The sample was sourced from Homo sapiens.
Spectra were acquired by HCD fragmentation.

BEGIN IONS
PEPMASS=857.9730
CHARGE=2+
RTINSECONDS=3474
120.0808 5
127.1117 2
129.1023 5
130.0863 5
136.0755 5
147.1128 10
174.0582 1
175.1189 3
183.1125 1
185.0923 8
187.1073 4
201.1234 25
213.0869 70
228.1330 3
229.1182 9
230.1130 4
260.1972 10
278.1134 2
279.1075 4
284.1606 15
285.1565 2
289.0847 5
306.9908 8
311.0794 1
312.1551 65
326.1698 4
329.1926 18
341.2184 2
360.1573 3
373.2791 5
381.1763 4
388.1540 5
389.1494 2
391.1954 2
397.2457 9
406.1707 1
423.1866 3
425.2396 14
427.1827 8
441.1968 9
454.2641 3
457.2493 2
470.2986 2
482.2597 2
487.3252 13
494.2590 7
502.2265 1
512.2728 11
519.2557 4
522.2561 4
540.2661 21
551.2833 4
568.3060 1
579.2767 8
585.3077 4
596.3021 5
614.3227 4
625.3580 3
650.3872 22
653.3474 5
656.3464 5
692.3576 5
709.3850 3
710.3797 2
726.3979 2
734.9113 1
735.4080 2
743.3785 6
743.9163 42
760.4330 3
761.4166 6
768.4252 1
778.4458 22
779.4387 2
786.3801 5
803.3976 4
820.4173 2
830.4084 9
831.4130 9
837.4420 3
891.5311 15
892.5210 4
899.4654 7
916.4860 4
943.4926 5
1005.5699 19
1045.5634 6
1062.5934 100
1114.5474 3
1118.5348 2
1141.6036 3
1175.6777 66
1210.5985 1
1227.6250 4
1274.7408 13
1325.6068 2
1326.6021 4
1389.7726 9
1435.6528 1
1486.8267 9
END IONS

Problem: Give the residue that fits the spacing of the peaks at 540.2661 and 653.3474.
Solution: That is a gap of 113.0813, so it matches leucine or isoleucine (L/I) (residue mass 113.0841).

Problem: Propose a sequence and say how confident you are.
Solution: DLPDVLGNLQYNLLK
Estimated probability: 0.99

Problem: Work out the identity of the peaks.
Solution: {"y1-H2O": 129.1023, "y1-NH3": 130.0863, "imm Y": 136.0755, "y1": 147.1128, "internal PD-CO": 185.0923, "a2": 201.1234, "internal PD": 213.0869, "internal NL": 228.1330, "b2": 229.1182, "y2": 260.1972, "internal YN": 278.1134, "internal LGN": 285.1565, "internal PDV": 312.1551, "b3": 326.1698, "internal NLL": 341.2184, "y3": 373.2791, "internal YNL": 391.1954, "internal QYN": 406.1707, "b4-H2O": 423.1866, "internal LPDV": 425.2396, "b4": 441.1968, "y4-NH3": 470.2986, "internal PDVLG": 482.2597, "y4": 487.3252, "a5": 512.2728, "internal NLQY": 519.2557, "b5-H2O": 522.2561, "b5": 540.2661, "internal PDVLGN": 596.3021, "a6": 625.3580, "y5": 650.3872, "b6": 653.3474, "b7-H2O": 692.3576, "y13-H2O++": 734.9113, "y13-NH3++": 735.4080, "y13++": 743.9163, "y6-NH3": 761.4166, "y6": 778.4458, "y7": 891.5311, "y8": 1005.5699, "y9-NH3": 1045.5634, "y9": 1062.5934, "y10": 1175.6777, "b11-H2O": 1210.5985, "y11": 1274.7408, "y12": 1389.7726, "y13": 1486.8267}

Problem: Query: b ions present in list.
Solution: b2, b3, b4, b5 and b6.

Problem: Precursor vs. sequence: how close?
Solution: Computed m/z 857.9723, giving +0.8 ppm error.

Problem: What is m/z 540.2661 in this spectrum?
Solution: m/z 540.2661 corresponds to b5, i.e. the first 5 residues (DLPDV), charge 1+.